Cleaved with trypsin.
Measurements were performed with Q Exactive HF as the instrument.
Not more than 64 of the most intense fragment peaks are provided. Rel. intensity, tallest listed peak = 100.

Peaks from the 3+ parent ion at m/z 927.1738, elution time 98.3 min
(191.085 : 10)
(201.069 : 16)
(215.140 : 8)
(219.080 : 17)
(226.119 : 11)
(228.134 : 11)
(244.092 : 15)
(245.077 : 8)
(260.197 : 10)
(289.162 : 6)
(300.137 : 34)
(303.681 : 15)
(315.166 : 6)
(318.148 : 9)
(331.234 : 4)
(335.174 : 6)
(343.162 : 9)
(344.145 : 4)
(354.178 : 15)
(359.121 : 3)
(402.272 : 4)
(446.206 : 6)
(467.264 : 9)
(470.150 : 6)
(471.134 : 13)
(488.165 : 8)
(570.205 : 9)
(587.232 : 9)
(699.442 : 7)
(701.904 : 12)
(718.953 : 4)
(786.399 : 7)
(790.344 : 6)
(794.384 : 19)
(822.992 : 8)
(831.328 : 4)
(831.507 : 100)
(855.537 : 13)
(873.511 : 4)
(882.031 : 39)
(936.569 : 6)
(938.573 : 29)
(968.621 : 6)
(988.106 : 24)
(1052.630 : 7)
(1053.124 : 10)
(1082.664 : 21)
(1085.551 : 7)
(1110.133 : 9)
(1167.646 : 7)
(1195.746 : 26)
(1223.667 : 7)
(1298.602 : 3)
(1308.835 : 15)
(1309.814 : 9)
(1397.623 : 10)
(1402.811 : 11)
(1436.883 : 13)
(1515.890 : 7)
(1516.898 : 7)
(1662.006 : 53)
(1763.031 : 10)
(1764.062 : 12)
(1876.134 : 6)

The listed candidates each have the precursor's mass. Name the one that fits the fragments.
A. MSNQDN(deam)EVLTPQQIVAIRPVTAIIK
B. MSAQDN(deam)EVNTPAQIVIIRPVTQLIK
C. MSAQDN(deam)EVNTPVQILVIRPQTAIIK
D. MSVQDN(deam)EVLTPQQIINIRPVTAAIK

Option: D; peptide: MSVQDN(deam)EVLTPQQIINIRPVTAAIK. The counts of b and y ions that match are 2 for A, 2 for B, 2 for C and 24 for D.

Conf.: high, 95%
Peaks accounted for: 831.507 y15++, 1662.006 y15, 882.031 y16++, 300.137 b3-H2O, 938.573 y17++, 1195.746 y11, 988.106 y18++, 1082.664 y10, 219.080 b2, 201.069 b2-H2O, 244.092 int(QD), 1308.835 y12, 354.178 int(PQQ), 855.537 y8, 1436.883 y13, 228.134 int(VQ), 226.119 int(PQ), 260.197 y2, 1053.124 y19++ 13C, 1763.031 y16, 191.085 a2, 467.264 int(PQQI), 343.162 int(VQD), 1110.133 y20++, 318.148 b3, 215.140 int(LT), 822.992 y15-NH3++, 245.077 int(N(deam)E), 488.165 int(QDN(deam)E), 699.442 y7, 1167.646 y21++, 1052.630 y19++, 968.621 y9, 315.166 int(SVQ), 1876.134 y17, 446.206 b4, 344.145 int(N(deam)EV), 331.234 y3, 873.511 y16-NH3++, 402.272 y4, 718.953 y13++, 359.121 int(QDN(deam))